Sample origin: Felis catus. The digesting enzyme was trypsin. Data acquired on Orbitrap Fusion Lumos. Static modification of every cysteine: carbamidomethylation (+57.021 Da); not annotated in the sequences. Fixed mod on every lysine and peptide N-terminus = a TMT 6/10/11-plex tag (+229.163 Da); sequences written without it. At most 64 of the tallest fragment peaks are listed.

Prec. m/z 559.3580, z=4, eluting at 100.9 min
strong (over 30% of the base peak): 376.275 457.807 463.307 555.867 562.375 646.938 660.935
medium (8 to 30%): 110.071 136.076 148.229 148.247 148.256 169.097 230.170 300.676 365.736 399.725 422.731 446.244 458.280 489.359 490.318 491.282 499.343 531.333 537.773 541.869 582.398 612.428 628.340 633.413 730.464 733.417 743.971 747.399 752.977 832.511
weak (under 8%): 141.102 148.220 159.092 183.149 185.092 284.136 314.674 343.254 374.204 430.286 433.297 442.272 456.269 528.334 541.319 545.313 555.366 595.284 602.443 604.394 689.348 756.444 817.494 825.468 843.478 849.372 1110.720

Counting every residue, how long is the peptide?
The peptide has 15 residues.

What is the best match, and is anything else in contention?
EVVKPVPIPSPAVSK [99%]

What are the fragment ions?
[(376.275, "y1"), (463.307, "y2"), (562.375, "y3"), (633.413, "y4"), (730.464, "y5"), (365.736, "y5 2+"), (817.494, "y6"), (458.280, "b2"), (457.807, "b4 2+"), (1110.720, "b6"), (555.867, "b6 2+"), (604.394, "b7 2+"), (660.935, "b8 2+"), (752.977, "b10 2+"), (743.971, "b10-H2O 2+"), (430.286, "a2"), (141.102, "internal-PA-CO"), (169.097, "internal-PA"), (185.092, "internal-PS"), (230.170, "tag ion")]